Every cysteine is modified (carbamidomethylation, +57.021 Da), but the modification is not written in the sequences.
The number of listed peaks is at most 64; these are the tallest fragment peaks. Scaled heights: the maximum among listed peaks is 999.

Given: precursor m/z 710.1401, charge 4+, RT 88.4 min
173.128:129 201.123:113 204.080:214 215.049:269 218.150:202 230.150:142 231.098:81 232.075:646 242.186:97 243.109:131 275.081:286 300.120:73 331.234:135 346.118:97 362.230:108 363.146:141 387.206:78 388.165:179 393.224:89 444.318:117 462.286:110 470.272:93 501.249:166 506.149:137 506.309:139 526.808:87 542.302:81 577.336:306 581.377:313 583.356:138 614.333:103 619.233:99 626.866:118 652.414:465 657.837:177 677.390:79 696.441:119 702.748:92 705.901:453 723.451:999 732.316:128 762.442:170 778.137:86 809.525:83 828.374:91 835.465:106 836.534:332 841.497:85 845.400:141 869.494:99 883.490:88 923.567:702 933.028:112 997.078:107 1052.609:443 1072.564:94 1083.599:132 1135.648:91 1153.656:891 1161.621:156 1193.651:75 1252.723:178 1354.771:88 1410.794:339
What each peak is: y2-NH3 201.123 | a2 204.080 | y2 218.150 | int. TE 231.098 | b2 232.075 | int. LK 242.186 | int. NQ 243.109 | int. CN 275.081 | y3 331.234 | b3 346.118 | y7²⁺ 362.230 | int. CLL 387.206 | int. NCL 388.165 | int. IAAH 393.224 | y4 444.318 | y9²⁺ 462.286 | int. KVNQ 470.272 | int. NCLL 501.249 | b4 506.149 | y10²⁺ 526.808 | y11²⁺ 577.336 | y5 581.377 | b5 619.233 | y12²⁺ 626.866 | y6 652.414 | b11²⁺ 657.837 | y13²⁺ 677.390 | y20³⁺ 702.748 | y14²⁺ 705.901 | y7 723.451 | b6 732.316 | y15²⁺ 762.442 | y22³⁺ 778.137 | b7-NH3 828.374 | y8 836.534 | b7 845.400 | y24³⁺ 869.494 | y17²⁺ 883.490 | y9 923.567 | y18²⁺ 933.028 | y19²⁺ 997.078 | y10 1052.609 | b9 1072.564 | y11-H2O 1135.648 | y11 1153.656 | y12 1252.723 | y14 1410.794
Peptide: ACNCLLLKVNQIGTVTESIAAHLLAK [firm, 99%]
Modifications: only the fixed ones | Molecular formula: C123H213N35O37S2 | Calculated mass: 2836.5303 Da | Bond coverage: 22 of 25 | Protein match: Enolase (Eno, P15007) | Location: 404-429 | Taxon: Drosophila melanogaster

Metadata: Derived from Drosophila melanogaster. Recorded for this sample: material: ovary; genotype: transgenic Zucchini-TurboID; treatment: bait: Zucchini-TurboID; extract: streptavidin-enriched biotinylated peptides. Proteolytic enzyme: trypsin. Data were collected with HCD fragmentation on Orbitrap Eclipse.